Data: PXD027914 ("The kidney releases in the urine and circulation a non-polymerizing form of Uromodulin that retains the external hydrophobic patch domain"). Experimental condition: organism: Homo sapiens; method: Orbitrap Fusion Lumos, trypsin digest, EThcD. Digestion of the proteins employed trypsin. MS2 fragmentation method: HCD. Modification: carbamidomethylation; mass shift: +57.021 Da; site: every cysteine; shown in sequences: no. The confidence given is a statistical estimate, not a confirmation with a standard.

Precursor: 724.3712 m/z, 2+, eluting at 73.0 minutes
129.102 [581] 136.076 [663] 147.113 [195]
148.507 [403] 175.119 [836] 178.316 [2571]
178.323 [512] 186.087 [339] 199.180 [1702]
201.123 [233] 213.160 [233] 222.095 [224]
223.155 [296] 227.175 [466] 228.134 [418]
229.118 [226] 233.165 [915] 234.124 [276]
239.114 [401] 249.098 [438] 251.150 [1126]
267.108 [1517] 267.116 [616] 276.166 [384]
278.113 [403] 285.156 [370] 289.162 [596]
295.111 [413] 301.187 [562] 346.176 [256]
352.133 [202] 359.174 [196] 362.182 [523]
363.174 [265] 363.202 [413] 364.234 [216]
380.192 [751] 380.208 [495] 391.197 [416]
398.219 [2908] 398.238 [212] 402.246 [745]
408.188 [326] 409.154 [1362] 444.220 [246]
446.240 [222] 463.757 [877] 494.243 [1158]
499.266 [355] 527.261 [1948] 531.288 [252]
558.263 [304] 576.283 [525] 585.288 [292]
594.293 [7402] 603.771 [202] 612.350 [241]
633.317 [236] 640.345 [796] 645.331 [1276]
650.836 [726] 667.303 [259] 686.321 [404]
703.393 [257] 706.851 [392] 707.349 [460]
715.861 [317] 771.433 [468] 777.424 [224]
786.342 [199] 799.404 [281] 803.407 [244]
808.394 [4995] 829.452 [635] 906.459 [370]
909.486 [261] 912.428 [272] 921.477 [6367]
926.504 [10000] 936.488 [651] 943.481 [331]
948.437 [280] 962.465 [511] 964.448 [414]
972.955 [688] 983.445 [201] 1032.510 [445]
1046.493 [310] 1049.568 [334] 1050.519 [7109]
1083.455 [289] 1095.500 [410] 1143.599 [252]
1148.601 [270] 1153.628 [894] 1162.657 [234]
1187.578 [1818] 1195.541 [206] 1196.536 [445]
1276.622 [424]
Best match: FLHEIYNEIGGR, probability 0.99
PTMs: none; Theoretical neutral mass: 1446.7256 Da; Mass error: +1.6 ppm; Bonds covered: 10 of 11; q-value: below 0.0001; Order not fixed by the main ion series: none
Peak annotations:
Imm-Y: 136.076
y1: 175.119
internal LH-28: 223.155
internal IGG: 228.134
a2: 233.165
internal HE-28: 239.114
internal HE-18: 249.098
internal LH: 251.150
internal HE: 267.108
internal YN: 278.113
y3: 289.162
internal LHE-18: 362.182
internal LHE: 380.192
b3-18: 380.208
internal IYN: 391.197
b3: 398.219
y4: 402.246
a4: 499.266
b4: 527.261
y5: 531.288
y10-18^2: 585.288
y10^2: 594.293
a5: 612.350
b5: 640.345
y6: 645.331
y11^2: 650.836
precursor-17^2: 715.861
b6: 803.407
y7: 808.394
y8: 921.477
y9-18: 1032.510
b8: 1046.493
y9: 1050.519
y10: 1187.578